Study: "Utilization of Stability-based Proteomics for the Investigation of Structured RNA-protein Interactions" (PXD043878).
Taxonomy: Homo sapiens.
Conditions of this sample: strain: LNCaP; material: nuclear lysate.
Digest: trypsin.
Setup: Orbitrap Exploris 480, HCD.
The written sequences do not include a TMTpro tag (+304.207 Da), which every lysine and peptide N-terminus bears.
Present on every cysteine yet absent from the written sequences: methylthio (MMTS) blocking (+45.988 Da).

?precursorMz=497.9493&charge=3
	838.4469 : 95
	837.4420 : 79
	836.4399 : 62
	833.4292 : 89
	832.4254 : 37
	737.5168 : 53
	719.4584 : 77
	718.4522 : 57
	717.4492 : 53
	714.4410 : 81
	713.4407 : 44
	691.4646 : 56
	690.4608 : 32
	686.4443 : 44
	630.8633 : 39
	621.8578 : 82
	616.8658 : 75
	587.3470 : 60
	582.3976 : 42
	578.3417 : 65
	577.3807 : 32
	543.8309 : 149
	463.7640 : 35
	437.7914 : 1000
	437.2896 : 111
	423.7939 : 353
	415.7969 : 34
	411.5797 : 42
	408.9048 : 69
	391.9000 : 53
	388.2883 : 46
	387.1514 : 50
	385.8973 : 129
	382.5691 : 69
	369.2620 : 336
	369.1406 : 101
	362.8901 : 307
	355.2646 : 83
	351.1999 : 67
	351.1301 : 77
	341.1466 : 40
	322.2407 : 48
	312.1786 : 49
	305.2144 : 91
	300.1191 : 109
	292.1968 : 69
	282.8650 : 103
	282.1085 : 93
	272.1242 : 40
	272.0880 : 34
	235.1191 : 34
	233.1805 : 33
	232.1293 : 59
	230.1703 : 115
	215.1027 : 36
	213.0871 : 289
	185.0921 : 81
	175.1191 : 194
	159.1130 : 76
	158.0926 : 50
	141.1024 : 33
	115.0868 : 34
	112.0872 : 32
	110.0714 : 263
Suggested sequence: KHPDSSVN
Certainty: 0.95
Other contenders: none
Chemical formula: C52[13C]14H108N14[15N]4O20
Calculated monoisotopic mass: 1490.8338 Da
Mass error: -5.2 ppm
Matched intensity: 39%
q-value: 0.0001
Taxon: Homo sapiens
Neutral mass: 1490.826 Da
Fragment annotation: H immonium 110.0714; y2-NH3 215.1027; y2 232.1293; int(PDS-H2O) 282.1085; int(PDS) 300.1191; intact tag 305.2144; b1²⁺ 369.2620; int(PDSS) 387.1514; b2²⁺ 437.7914; b4²⁺ 543.8309; b5-H2O²⁺ 578.3417; b5²⁺ 587.3470; b6-H2O²⁺ 621.8578; b6²⁺ 630.8633; b1 737.5168